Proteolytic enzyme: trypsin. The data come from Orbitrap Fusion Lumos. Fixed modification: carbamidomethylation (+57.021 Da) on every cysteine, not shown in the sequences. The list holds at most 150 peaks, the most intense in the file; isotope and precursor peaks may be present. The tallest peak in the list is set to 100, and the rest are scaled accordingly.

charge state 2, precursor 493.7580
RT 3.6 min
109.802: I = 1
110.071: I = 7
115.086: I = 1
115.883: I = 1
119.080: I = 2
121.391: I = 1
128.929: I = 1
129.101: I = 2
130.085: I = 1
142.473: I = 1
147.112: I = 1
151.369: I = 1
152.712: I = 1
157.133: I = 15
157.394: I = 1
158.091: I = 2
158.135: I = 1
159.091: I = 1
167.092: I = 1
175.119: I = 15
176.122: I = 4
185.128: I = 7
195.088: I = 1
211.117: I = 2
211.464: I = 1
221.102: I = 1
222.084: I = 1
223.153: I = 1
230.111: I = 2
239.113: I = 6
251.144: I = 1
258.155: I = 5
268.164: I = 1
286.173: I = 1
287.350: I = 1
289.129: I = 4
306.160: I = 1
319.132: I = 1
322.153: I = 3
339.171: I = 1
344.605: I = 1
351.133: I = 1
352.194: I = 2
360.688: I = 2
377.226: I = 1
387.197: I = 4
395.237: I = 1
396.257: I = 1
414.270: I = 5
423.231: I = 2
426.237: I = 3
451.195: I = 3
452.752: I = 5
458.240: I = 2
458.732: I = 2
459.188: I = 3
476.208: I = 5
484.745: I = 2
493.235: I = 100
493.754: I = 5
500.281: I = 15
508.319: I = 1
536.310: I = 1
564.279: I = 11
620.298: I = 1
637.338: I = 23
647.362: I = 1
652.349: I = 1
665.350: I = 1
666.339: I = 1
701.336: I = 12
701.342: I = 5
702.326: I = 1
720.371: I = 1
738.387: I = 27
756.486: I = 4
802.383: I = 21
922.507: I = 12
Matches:
#1 ALTHLEM(+15.99)R (confidence 99%)
Molecular formula: C41H71N13O13S; Mass error: -0.1 ppm; Bond coverage: 7 of 7; Neutral mass: 985.501 Da; Residues whose order the peaks leave open: none
Marked peaks: 110.071 (imm H) | 157.133 (a2) | 158.091 (y1-NH3) | 158.135 (a2 iso1) | 175.119 (y1) | 176.122 (y1 iso1) | 185.128 (b2) | 258.155 (y2-CH4SO) | 268.164 (b3-H2O) | 286.173 (b3) | 322.153 (y2) | 352.194 (internal-LTH) | 387.197 (y3-CH4SO) | 395.237 (a4) | 423.231 (b4) | 426.237 (y7-CH4SO++) | 451.195 (y3) | 458.240 (y7++) | 484.745 (prec-H2O++) | 493.754 (prec++) | 500.281 (y4-CH4SO) | 508.319 (a5) | 536.310 (b5) | 564.279 (y4) | 637.338 (y5-CH4SO) | 647.362 (b6-H2O) | 665.350 (b6) | 701.342 (y5) | 738.387 (y6-CH4SO) | 802.383 (y6)